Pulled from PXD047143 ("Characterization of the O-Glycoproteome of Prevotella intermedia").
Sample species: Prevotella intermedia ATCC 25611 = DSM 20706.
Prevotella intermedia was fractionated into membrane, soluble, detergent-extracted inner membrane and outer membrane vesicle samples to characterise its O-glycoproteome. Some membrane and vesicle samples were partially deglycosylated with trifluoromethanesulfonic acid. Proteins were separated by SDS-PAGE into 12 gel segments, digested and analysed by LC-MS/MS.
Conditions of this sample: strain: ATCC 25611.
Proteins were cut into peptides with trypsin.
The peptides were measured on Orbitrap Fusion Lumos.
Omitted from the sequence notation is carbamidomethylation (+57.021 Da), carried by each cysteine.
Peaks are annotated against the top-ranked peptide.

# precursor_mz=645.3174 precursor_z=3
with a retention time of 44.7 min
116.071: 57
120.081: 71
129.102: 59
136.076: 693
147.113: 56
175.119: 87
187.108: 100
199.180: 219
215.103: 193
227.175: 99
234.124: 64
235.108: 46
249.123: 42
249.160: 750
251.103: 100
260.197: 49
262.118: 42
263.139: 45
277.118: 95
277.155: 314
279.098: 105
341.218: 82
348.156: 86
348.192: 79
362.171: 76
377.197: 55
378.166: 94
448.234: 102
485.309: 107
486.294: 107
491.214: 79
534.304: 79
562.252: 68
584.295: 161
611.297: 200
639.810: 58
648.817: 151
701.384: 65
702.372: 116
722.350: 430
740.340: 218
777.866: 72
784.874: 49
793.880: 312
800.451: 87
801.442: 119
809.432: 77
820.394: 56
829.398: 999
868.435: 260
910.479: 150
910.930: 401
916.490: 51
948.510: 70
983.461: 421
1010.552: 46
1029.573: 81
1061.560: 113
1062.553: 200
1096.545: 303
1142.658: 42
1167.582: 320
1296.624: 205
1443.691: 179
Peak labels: y1 at 175.119; y3 at 377.197; y4 at 448.234; y5 at 611.297; y6 at 740.340; y7 at 868.435; y8 at 983.461; y9 at 1096.545; y10 at 1167.582; y10^2+ at 584.295; y11 at 1296.624; y11^2+ at 648.817; y12 at 1443.691; y12^2+ at 722.350; y13^2+ at 793.880; y14^2+ at 829.398; y15^2+ at 910.930; b2 at 277.155; b3 at 348.192; y11-H2O^2+ at 639.810; y13-H2O^2+ at 784.874; b7-H2O at 820.394; a2 at 249.160; int(AE[+14.0157]-CO) at 187.108; int(AE[+14.0157]) at 215.103; int(YA) at 235.108; int(FE-CO) at 249.123; int(FE) at 277.118; int(FEA) at 348.156; int(AE[+14.0157]F) at 362.171; int(YAE[+14.0157]) at 378.166; int(AE[+14.0157]FE) at 491.214; imm. F at 120.081; imm. Y at 136.076
Putative peptide: IYAE[+14.0157]FEALDKEYAAMR
Confidence: probable, 90%
Elemental formula: C88H132N20O27S | Calculated monoisotopic mass: 1932.9291 Da | Error: +0.6 ppm | Explained intensity: 75% | Bond coverage: 14 of 15 | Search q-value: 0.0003 | Order not fixed by the main ion series: A14-M15